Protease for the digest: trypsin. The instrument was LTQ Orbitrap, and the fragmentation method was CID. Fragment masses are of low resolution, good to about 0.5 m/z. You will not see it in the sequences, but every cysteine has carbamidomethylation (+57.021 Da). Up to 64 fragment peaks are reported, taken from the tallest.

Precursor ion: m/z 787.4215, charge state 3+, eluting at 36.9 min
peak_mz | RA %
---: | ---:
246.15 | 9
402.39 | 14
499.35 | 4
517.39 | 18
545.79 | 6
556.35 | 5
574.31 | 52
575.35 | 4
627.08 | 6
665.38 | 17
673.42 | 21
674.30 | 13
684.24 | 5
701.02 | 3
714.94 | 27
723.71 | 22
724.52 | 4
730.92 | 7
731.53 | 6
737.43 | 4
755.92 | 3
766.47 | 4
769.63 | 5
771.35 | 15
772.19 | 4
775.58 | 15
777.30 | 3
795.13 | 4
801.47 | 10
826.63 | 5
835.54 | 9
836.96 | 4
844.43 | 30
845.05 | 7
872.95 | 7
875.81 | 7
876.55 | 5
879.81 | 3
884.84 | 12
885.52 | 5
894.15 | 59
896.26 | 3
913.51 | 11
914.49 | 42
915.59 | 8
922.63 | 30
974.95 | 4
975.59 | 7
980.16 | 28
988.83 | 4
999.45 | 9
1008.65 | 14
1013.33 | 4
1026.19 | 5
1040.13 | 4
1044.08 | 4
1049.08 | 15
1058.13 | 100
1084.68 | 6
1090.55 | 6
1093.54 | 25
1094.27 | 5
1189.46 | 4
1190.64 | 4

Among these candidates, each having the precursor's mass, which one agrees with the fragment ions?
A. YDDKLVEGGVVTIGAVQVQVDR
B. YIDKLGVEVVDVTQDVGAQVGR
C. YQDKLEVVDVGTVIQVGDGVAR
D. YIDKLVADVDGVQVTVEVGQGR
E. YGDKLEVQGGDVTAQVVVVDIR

The peptide is YQDKLEVVDVGTVIQVGDGVAR (C). The b and y ions that match come to 7 for A, 5 for B, 24 for C, 5 for D and 3 for E.

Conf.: very strong
Ions assigned:
246.15: y2
402.39: y4
499.35: y5-H2O
517.39: y5
545.79: b9++
556.35: y6-H2O
574.31: y6
575.35: y6 isotope
665.38: b12-H2O++
673.42: y7
714.94: b13-H2O++
771.35: b14-H2O++
777.30: b6
801.47: y8
835.54: b15-H2O++
844.43: b15++
876.55: b7
894.15: b16++
913.51: y18++ or b17-H2O++
914.49: y9
915.59: y9 isotope
922.63: b17++
975.59: b8
980.16: b18++
1008.65: b19++
1049.08: b20-H2O++
1058.13: b20++
1090.55: b9
1093.54: b21++